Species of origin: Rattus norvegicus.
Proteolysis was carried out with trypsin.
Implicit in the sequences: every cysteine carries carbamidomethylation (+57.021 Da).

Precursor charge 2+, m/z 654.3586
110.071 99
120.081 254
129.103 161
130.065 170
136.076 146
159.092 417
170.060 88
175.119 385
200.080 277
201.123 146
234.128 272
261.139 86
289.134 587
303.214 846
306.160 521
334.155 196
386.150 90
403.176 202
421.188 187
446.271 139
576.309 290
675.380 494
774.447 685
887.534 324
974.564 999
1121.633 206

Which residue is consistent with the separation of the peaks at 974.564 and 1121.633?
Gap: 147.069 | Match: phenylalanine (F) | Residue mass: 147.068

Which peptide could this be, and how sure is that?
WFSIVVASDKR - high, 99%

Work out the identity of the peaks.
974.564 = y9 | 303.214 = y2 | 774.447 = y7 | 306.160 = a2 | 675.380 = y6 | 159.092 = imm W | 175.119 = y1 | 887.534 = y8 | 576.309 = y5 | 120.081 = imm F | 1121.633 = y10 | 403.176 = b3-H2O | 334.155 = b2 | 421.188 = b3 | 201.123 = int(SI)